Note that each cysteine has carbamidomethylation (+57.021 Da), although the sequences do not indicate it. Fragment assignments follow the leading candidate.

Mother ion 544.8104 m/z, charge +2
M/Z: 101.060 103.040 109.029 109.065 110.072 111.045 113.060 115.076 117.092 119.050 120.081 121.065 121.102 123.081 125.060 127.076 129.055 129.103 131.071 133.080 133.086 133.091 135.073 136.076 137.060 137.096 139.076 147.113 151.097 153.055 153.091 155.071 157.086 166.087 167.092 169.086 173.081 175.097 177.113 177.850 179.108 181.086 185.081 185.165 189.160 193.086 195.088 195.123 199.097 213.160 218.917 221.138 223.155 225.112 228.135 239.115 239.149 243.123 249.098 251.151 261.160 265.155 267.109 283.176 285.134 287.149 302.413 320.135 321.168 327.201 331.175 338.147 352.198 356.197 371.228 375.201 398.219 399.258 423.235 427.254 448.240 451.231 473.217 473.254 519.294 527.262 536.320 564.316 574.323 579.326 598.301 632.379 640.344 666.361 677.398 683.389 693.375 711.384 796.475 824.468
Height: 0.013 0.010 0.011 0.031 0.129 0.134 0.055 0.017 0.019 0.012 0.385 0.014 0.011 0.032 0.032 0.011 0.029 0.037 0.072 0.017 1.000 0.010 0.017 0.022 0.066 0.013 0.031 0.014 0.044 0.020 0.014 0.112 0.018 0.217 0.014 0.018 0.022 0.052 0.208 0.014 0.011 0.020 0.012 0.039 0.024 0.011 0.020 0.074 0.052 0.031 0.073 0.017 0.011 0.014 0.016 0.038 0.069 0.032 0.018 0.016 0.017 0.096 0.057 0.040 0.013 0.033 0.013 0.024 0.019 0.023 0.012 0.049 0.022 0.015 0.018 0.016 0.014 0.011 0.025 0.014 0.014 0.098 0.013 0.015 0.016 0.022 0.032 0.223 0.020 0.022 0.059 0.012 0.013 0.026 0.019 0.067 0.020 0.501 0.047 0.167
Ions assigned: 110.072 imm H, 120.081 imm F, 166.087 y1, 167.092 y1 isotope, 239.115 a2, 249.098 b2-H2O, 265.155 y2, 267.109 b2, 320.135 b3-H2O, 338.147 b3, 356.197 b6^2+, 423.235 a4, 427.254 int EALL, 451.231 b4, 536.320 a5, 564.316 b5, 683.389 a6, 693.375 b6-H2O, 711.384 b6, 796.475 a7, 824.468 b7
Proposed peptides: {"HEALLFLVF": "99%"}
Formula: C55H81N11O12
Monoisotopic mass: 1087.6066 Da
Mass error: -0.3 ppm
Matched intensity: 40%
Cleavages seen: 7 of 8
Taxon: Homo sapiens
Measured neutral mass: 1087.606 Da

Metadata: Taxon: Homo sapiens. Digest: trypsin. These are HCD spectra acquired on Q Exactive.